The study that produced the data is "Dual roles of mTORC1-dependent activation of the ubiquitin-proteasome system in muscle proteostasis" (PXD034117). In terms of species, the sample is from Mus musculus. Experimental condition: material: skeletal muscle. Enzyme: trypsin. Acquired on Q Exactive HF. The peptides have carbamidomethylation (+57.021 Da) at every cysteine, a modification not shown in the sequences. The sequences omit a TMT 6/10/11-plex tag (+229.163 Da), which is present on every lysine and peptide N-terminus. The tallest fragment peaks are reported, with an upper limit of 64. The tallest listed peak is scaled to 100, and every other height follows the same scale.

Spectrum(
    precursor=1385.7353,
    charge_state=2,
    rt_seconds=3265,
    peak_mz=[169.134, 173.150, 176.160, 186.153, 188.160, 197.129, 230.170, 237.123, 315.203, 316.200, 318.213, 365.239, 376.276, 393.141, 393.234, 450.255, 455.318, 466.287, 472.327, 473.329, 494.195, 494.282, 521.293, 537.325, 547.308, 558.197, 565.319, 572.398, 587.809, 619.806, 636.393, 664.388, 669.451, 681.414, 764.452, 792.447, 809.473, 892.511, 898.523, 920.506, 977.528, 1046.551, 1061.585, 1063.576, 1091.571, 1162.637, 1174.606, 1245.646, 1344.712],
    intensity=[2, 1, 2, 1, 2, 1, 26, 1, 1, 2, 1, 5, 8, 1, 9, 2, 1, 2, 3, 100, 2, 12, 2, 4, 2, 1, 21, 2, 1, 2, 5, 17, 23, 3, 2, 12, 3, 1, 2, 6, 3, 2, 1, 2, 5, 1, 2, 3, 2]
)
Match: YTAVQQGNM[Oxidation]AVTVTYGGDPVPK (high, 99%)
Monoisotopic mass: 2769.4413 Da | Error: +5.3 ppm | Explained intensity: 90% | Bond coverage: 15 of 21 | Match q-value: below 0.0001 | Order taken from the database: M9-V13, G16-D18
Annotation:
y1	376.276
y2	473.329
y3	572.398
y4	669.451
y7	898.523
y8	1061.585
y9	1162.637
b1	393.234
b2	494.282
b3	565.319
b4	664.388
b5	792.447
b6	920.506
b7	977.528
b8	1091.571
y2-18	455.318
b3-18	547.308
b9-64	1174.606
b10-64	1245.646
b11-64	1344.712
a1	365.239
a2	466.287
a3	537.325
a4	636.393
a5	764.452
a6	892.511
a8	1063.576
int(PV-28)	169.134
int(PV)	197.129
int(YGGD)	393.141
whole tag	230.170